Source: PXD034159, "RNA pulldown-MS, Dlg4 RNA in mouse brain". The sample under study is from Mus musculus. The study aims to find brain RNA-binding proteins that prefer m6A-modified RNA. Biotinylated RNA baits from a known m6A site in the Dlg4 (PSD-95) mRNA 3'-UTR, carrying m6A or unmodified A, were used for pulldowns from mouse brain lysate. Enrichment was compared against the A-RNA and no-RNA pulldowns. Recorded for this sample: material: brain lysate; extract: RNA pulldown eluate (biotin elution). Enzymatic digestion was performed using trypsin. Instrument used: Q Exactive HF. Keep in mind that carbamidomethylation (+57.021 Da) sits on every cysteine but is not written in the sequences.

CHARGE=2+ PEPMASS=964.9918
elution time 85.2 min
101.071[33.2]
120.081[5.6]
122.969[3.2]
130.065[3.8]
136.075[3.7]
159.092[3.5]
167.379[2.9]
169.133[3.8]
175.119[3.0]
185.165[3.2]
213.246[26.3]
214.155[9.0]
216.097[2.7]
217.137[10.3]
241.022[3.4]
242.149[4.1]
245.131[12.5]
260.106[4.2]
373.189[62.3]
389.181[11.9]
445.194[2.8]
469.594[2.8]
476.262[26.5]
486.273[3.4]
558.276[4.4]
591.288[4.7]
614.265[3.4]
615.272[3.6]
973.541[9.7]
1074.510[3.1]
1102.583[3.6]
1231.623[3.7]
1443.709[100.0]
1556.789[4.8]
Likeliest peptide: LMQIPDEEGIVIDGFPR
Confidence: high
Calculated monoisotopic mass: 1927.9713 Da
Intensity explained: 77%
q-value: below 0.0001
Precursor neutral mass: 1927.969 Da
Residues whose order the peaks leave open: L1-M2, P5-D6, G9-I12, G14-P16
Marked peaks: imm(Q) at 101.071; imm(F) at 120.081; y1 at 175.119; internal-QI-CO at 214.155; a2 at 217.137; internal-QI at 242.149; b2 at 245.131; internal-MQ at 260.106; b3 at 373.189; y4 at 476.262; b4 at 486.273; y5 at 591.288; y9 at 973.541; y10 at 1102.583; y11 at 1231.623; y13 at 1443.709; y14 at 1556.789